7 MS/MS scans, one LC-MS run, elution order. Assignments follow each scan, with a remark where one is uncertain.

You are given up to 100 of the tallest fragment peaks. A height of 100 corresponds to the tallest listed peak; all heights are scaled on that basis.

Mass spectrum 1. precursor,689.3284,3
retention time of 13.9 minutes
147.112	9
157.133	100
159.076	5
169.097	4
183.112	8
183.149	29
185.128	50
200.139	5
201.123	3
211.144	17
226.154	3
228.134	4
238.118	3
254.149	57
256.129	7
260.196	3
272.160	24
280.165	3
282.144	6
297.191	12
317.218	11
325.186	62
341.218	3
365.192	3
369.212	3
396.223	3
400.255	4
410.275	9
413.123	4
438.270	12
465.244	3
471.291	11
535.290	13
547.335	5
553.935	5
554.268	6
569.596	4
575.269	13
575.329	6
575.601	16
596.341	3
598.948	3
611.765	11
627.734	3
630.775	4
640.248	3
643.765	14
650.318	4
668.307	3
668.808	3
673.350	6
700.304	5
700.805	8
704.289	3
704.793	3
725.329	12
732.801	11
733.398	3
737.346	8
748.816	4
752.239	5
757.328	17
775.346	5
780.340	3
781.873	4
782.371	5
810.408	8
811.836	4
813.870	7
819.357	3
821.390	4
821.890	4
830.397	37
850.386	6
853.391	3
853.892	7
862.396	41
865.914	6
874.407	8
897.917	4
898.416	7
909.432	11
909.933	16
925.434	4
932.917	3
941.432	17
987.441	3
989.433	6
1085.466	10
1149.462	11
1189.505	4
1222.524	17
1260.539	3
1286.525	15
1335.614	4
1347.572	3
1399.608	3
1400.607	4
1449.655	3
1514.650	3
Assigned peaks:
* 147.112 = y1
* 157.133 = a2
* 185.128 = b2
* 254.149 = b3-H2O
* 260.196 = y2
* 272.160 = b3
* 317.218 = y3
* 325.186 = int. PIN
* 341.218 = int. INI
* 365.192 = int. NIH
* 400.255 = y4-CH4SO
* 438.270 = int. PINI
* 471.291 = y5-CH4SO
* 535.290 = y5
* 575.329 = int. PINIH
* 598.948 = y16 3+
* 650.318 = y6
* 673.350 = y7-CH4SO
* 737.346 = y7
* 810.408 = y8-CH4SO
* 865.914 = y16-CH4SO 2+
* 874.407 = y8
* 897.917 = y16 2+
* 898.416 = y16 2+ M+1
* 909.432 = y17-CH4SO 2+
* 909.933 = y17-CH4SO 2+ M+1
* 925.434 = y9-CH4SO
* 932.917 = y17-NH3 2+
* 941.432 = y17 2+
* 989.433 = y9
Putative IDs:
- ALSGPINIHC(pam)DHSDAM(ox)GIK (65%)

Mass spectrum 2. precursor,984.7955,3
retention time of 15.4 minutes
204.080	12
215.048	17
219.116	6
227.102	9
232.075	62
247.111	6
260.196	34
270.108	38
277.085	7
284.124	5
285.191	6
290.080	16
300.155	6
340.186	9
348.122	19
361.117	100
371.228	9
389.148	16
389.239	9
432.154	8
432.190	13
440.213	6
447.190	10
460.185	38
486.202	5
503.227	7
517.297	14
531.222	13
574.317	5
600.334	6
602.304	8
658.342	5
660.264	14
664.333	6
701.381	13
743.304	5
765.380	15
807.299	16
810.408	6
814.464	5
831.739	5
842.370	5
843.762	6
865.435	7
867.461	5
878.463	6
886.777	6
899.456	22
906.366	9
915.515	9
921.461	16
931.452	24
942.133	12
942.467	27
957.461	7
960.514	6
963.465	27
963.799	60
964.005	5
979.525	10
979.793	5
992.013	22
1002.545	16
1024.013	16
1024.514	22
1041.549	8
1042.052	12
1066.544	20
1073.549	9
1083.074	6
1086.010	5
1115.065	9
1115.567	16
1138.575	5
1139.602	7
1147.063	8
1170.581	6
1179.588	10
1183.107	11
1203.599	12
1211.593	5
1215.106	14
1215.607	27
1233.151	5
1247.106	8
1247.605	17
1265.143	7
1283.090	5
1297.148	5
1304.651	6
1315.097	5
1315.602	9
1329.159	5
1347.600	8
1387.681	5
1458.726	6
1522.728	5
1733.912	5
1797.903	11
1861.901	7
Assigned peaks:
* 204.080 = a2
* 232.075 = b2
* 260.196 = y2
* 285.191 = int. VGK
* 300.155 = int. EVA
* 340.186 = int. PEI
* 361.117 = b3
* 371.228 = y3-H2O
* 389.148 = int. C(cam)EV
* 389.239 = y3
* 432.190 = a4
* 460.185 = b4
* 503.227 = a5
* 517.297 = y5
* 531.222 = b5
* 600.334 = y6-CH4SO
* 602.304 = y11 2+
* 660.264 = b6
* 664.333 = y6
* 701.381 = y7-CH4SO
* 765.380 = y7
* 810.408 = y15 2+
* 814.464 = y8-CH4SO
* 878.463 = y8
* 915.515 = y9-CH4SO
* 963.465 = parent-CH4SO 3+
* 963.799 = parent-CH4SO 3+ M+1
* 1002.545 = y10-CH4SO
* 1066.544 = y10
* 1115.065 = y21-CH4SO 2+
* 1115.567 = y21-CH4SO 2+ M+1
* 1139.602 = y11-CH4SO
* 1147.063 = y21 2+
* 1179.588 = y22-CH4SO 2+
* 1203.599 = y11
* 1211.593 = y22 2+
* 1215.106 = y23-CH4SO 2+
* 1215.607 = y23-CH4SO 2+ M+1
* 1247.106 = y23 2+
* 1247.605 = y23 2+ M+1
* 1304.651 = y12
Putative IDs:
- AC(cam)EVAEM(diox)VGKPEIAMTHSTITM(ox)GAELK (65%)
- AC(cam)EVAEMVGKPEIAM(diox)THSTITM(ox)GAELK (20%)

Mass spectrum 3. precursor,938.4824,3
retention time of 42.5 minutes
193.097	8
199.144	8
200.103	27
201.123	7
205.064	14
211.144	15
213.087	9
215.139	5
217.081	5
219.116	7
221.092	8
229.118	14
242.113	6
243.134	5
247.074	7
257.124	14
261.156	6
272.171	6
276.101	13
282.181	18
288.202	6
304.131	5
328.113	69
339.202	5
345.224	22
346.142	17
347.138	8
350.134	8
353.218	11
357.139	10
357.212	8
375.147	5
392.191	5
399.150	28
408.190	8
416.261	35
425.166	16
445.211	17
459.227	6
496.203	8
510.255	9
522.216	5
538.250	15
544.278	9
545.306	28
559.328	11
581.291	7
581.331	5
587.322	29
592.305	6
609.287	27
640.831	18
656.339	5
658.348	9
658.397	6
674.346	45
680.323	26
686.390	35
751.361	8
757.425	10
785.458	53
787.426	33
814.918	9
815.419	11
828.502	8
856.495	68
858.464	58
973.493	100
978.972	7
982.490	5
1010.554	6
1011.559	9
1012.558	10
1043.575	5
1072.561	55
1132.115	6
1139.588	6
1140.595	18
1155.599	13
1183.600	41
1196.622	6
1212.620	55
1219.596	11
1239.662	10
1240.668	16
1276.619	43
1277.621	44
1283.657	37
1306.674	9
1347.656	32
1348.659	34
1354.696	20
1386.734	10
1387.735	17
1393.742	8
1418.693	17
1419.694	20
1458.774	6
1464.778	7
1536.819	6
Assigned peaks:
* 199.144 = int. VV
* 200.103 = int. AAG
* 201.123 = int. ID-CO
* 205.064 = int. GM(ox)
* 211.144 = int. PL
* 213.087 = int. PD
* 215.139 = int. LE-CO
* 229.118 = int. ID
* 243.134 = int. LE
* 247.074 = int. DM
* 276.101 = int. AGM(ox)
* 282.181 = int. PLA
* 288.202 = y2
* 304.131 = int. GM(ox)V
* 328.113 = int. PDD
* 339.202 = b3-H2O
* 345.224 = y3
* 346.142 = int. DMV
* 347.138 = int. AAGM(ox)
* 353.218 = int. PLAA
* 357.212 = b3
* 399.150 = int. APDD
* 416.261 = y4
* 425.166 = int. PDDP
* 445.211 = int. DMVV
* 459.227 = int. IDMV
* 538.250 = int. PDDPL
* 545.306 = y5
* 559.328 = a5
* 587.322 = b5
* 592.305 = b11 2+
* 609.287 = int. PDDPLA
* 640.831 = b12 2+
* 656.339 = y6-H2O
* 658.397 = a6
* 674.346 = y6
* 686.390 = b6
* 785.458 = b7
* 787.426 = y7
* 814.918 = y16 2+
* 815.419 = y16 2+ M+1
* 828.502 = a8
* 856.495 = b8
* 858.464 = y8
* 973.493 = y9
* 1072.561 = y10
* 1155.599 = a11
* 1183.600 = b11
* 1212.620 = y12-CH4SO
* 1219.596 = y11
* 1276.619 = y12
* 1277.621 = y12 M+1
* 1283.657 = y13-CH4SO
* 1347.656 = y13
* 1348.659 = y13 M+1
* 1354.696 = y14-CH4SO
* 1393.742 = b13
* 1418.693 = y14
* 1419.694 = y14 M+1
* 1464.778 = b14
Putative IDs:
- KIDMVVVAPDDPLAAGM(ox)VDALEEAGIR picked at isotope +2 (99%)

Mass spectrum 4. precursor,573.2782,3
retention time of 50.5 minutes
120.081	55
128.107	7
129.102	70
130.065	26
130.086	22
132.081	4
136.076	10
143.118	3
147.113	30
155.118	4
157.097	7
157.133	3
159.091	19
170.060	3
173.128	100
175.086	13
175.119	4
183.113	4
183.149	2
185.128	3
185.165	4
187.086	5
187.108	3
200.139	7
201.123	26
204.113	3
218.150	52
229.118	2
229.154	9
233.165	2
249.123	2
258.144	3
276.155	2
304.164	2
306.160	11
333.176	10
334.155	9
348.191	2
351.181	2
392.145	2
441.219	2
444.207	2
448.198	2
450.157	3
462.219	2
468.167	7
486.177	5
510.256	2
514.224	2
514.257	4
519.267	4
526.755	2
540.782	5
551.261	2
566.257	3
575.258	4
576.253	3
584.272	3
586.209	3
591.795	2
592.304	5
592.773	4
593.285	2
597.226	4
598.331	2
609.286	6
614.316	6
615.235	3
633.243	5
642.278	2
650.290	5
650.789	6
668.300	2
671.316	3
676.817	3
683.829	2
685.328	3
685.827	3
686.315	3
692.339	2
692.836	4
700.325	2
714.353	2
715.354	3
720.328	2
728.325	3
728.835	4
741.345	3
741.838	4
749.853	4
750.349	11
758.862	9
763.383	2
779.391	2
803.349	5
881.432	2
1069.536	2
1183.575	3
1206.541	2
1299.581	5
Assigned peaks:
* 120.081 = imm. F
* 129.102 = y1-H2O
* 130.086 = y1-NH3
* 147.113 = y1
* 159.091 = imm. W
* 173.128 = a2
* 183.113 = b2-H2O
* 200.139 = y2-H2O
* 201.123 = b2
* 218.150 = y2
* 306.160 = int. FW-CO
* 333.176 = y3
* 334.155 = int. FW
* 348.191 = b3
* 448.198 = int. FWN
* 468.167 = y4-H2O
* 486.177 = y4
* 526.755 = y10-H2O 2+
* 592.773 = y11 2+
* 615.235 = y5-H2O
* 633.243 = y5
* 676.817 = y12-H2O 2+
* 728.325 = y6-H2O
* 750.349 = y13-H2O 2+
* 803.349 = y7
Putative IDs:
- TVFWNGPLGLFEDAK + an aluminium ion in place of three protons (+23.958 Da) (site open) (90%)

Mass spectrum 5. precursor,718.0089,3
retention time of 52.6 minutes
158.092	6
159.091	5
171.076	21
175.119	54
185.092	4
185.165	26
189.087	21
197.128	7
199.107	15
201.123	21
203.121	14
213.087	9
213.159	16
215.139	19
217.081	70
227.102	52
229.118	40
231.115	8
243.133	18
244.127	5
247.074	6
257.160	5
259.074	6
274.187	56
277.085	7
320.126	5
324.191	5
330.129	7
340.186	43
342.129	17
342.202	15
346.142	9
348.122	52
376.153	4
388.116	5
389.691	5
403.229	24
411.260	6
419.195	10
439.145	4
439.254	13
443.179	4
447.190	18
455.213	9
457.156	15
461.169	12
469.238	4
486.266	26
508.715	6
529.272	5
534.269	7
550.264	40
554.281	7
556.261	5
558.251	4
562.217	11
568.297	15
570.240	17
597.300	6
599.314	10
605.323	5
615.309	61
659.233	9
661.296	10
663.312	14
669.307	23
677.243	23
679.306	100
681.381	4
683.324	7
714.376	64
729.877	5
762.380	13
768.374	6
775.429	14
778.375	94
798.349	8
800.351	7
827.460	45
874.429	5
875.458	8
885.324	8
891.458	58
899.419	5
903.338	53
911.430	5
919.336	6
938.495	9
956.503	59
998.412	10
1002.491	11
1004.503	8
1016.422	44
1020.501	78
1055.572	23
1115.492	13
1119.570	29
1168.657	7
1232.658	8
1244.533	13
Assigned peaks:
* 158.092 = y1-NH3
* 175.119 = y1
* 257.160 = y2-NH3
* 274.187 = y2
* 324.191 = int. ELV-H2O
* 330.129 = int. VDD
* 342.202 = int. ELV
* 346.142 = int. DMV
* 376.153 = int. VEM(ox)
* 389.691 = y6 2+
* 403.229 = y3
* 461.169 = int. DMVD
* 486.266 = y4-CH4SO
* 550.264 = y4
* 615.309 = y5-CH4SO
* 661.296 = y5-H2O
* 679.306 = y5
* 714.376 = y6-CH4SO
* 778.375 = y6
* 827.460 = y7-CH4SO
* 874.429 = y7-NH3
* 891.458 = y7
* 956.503 = y8-CH4SO
* 1002.491 = y8-H2O
* 1020.501 = y8
Putative IDs:
- ADMVDDEELIELVEM(ox)EVR picked at isotope +1 (90%)

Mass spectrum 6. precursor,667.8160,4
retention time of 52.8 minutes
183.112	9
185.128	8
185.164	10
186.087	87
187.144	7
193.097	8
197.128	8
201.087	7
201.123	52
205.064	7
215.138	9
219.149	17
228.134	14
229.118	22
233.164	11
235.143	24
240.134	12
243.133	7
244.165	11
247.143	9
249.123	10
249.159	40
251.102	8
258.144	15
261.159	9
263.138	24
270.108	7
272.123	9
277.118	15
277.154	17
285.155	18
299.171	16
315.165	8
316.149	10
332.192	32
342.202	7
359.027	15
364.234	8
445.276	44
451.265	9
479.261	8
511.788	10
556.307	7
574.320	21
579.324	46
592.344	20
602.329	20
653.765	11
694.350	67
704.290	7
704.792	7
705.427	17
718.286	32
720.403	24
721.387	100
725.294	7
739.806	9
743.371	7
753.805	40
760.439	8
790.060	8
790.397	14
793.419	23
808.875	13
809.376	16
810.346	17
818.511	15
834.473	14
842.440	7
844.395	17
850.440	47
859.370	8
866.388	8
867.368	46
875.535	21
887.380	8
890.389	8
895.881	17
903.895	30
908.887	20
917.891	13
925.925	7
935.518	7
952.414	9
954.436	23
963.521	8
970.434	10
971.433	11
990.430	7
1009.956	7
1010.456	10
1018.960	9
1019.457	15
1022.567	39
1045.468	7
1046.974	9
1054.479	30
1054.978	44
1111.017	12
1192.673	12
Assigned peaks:
* 186.087 = b2
* 258.144 = y2-NH3
* 285.155 = b3
* 299.171 = int. AIN
* 315.165 = y3-NH3
* 332.192 = y3
* 445.276 = y4
* 556.307 = y5-H2O
* 574.320 = y5
* 721.387 = y6
* 743.371 = b7-H2O
* 808.875 = y14 2+
* 809.376 = y14 2+ M+1
* 834.473 = y7
* 844.395 = y15 2+
* 925.925 = y16 2+
* 935.518 = y8
* 954.436 = y17 2+
* 1009.956 = y18-H2O 2+
* 1010.456 = y18-H2O 2+ M+1
* 1018.960 = y18 2+
* 1019.457 = y18 2+ M+1
* 1045.468 = y19-H2O 2+
* 1054.479 = y19 2+
* 1054.978 = y19 2+ M+1
* 1111.017 = y20 2+
Putative IDs:
- GQVYIAEGYASEEAINTLFELGQK with a calcium ion in place of two protons (+37.947 Da); the site is not settled (90%)

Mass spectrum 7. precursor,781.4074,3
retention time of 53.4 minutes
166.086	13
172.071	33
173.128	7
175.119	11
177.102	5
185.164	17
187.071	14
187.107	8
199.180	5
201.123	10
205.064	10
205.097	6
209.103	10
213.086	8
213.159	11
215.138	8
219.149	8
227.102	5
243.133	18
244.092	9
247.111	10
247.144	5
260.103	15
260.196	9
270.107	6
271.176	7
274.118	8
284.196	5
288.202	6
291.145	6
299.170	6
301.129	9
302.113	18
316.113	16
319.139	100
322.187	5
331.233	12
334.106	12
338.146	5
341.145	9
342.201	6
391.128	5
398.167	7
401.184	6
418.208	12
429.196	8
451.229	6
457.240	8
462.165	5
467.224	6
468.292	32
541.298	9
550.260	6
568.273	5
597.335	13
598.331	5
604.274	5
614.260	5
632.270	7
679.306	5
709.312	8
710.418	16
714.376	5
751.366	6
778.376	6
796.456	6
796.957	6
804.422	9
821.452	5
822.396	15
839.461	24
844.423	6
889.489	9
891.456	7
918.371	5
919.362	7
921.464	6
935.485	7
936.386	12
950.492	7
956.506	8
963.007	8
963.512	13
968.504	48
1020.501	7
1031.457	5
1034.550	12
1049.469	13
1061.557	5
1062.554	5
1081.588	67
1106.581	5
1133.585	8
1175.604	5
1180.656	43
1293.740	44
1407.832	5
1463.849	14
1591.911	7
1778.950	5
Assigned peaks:
* 172.071 = b2
* 177.102 = int. GF-CO
* 185.164 = int. LV-CO
* 187.071 = int. GE
* 205.064 = int. M(ox)G
* 205.097 = int. GF
* 209.103 = int. HA
* 213.159 = int. LV
* 215.138 = int. LE-CO
* 219.149 = int. FV-CO
* 243.133 = int. LE
* 244.092 = int. GEG
* 247.111 = int. VM(ox)
* 247.144 = int. FV
* 260.196 = y2
* 284.196 = int. GIL
* 291.145 = a3
* 299.170 = y5 2+
* 301.129 = b3-H2O
* 302.113 = b3-NH3
* 319.139 = b3
* 322.187 = int. HAL
* 331.233 = y3
* 334.106 = int. M(ox)GE
* 338.146 = int. EHA
* 342.201 = int. VLE
* 391.128 = int. M(ox)GEG
* 401.184 = b4-NH3
* 418.208 = b4
* 451.229 = int. LEHA
* 468.292 = y4
* 541.298 = y9 2+
* 597.335 = y5
* 710.418 = y6
* 796.456 = y15 2+
* 796.957 = y15 2+ M+1
* 821.452 = y7-H2O
* 839.461 = y7
* 889.489 = y17 2+
* 918.371 = b10-H2O
* 919.362 = b10-NH3
* 936.386 = b10
* 950.492 = y8-H2O
* 963.007 = y18 2+
* 963.512 = y18 2+ M+1
* 968.504 = y8
* 1031.457 = b11-H2O
* 1049.469 = b11
* 1081.588 = y9
* 1180.656 = y10
* 1293.740 = y11
* 1463.849 = y13
* 1591.911 = y15
Putative IDs:
- NGFVM(ox)GEGAGILVLEELEHALK (75%)

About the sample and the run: A cellulose-degrading, methane-producing microbial consortium (SEM1b) enriched from a biogas reactor was grown on spruce cellulose and sampled over its life cycle at eight time points in triplicate flasks. Metaproteomics, with metatranscriptomics and metabolomics, was used to estimate absolute protein and RNA levels and protein-to-RNA ratios per population over time. Experimental condition: organism: SEM1b microbial consortium (Ruminiclostridium thermocellum, Coprothermobacter proteolyticus, Methanothermobacter thermautotrophicus and others); material: cells from culture; medium: spruce cellulose medium; time: 18 h. Digestion was done with trypsin. Measured on Q Exactive (HCD).